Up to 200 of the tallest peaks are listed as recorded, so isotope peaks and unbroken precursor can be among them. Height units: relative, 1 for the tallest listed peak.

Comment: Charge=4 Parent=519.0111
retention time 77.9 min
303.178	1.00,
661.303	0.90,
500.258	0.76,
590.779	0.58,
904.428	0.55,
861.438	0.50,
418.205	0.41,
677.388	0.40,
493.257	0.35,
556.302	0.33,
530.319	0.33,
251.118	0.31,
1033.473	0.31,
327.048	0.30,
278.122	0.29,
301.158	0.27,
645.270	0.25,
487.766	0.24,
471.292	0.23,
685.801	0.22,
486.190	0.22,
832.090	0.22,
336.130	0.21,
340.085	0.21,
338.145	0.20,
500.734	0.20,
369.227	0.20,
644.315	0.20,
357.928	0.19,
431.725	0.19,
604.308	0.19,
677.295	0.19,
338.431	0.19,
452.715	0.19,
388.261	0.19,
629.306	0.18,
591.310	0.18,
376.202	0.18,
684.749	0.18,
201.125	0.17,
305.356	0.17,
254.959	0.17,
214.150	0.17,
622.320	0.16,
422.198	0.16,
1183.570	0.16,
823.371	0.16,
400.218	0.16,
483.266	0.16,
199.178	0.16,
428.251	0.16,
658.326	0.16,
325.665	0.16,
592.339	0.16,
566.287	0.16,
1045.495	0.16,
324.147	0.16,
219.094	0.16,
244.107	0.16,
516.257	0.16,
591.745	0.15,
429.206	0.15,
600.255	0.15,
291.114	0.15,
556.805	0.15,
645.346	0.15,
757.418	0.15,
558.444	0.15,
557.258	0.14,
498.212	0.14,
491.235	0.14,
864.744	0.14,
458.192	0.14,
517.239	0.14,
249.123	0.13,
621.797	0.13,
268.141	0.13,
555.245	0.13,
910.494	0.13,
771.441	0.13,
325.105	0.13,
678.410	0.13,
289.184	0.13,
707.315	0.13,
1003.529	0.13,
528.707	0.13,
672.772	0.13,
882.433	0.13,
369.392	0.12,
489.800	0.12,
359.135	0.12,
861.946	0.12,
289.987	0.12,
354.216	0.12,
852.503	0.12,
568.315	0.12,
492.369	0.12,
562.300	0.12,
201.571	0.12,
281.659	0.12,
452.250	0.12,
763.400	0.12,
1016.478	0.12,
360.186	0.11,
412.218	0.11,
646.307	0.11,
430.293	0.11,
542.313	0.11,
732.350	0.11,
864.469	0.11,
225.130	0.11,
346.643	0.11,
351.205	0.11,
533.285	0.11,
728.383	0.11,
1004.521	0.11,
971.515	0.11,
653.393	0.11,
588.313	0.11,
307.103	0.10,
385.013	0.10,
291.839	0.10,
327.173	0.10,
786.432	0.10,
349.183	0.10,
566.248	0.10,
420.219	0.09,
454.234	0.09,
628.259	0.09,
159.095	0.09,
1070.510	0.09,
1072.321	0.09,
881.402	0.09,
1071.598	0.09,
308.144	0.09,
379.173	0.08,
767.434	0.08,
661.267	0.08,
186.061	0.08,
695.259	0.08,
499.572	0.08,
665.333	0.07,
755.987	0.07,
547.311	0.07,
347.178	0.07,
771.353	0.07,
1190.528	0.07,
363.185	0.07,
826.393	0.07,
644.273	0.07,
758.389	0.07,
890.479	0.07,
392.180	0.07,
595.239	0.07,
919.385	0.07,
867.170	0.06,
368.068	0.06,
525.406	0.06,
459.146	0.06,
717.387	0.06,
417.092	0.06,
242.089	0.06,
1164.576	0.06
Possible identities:
1. YREDLLAHLMVAGWDQR [85%]
2. something else [15%]
Mods: none; Calculated mass: 2072.0262 Da; Intensity explained: 14%; Bonds covered: 6 of 16; Taxon: Rattus norvegicus; Residues whose order the peaks leave open: Y1-A7, H8-L9, M10-V11, G13-W14, Q16-R17
Fragment ions: 303.178 is y2, 418.205 is y3, 661.303 is y5, 732.350 is y6, 861.438 is b7, 556.302 is b9^2+, 644.273 is y5-NH3, 491.235 is b8-NH3^2+, 556.805 is b9^2+ iso1

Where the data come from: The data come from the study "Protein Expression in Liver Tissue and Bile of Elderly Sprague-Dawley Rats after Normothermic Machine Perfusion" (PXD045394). Source organism: Rattus norvegicus. Sample conditions: strain: Sprague-Dawley; material: liver tissue. Cleavage enzyme: trypsin. What were the spectra measured on? impact II.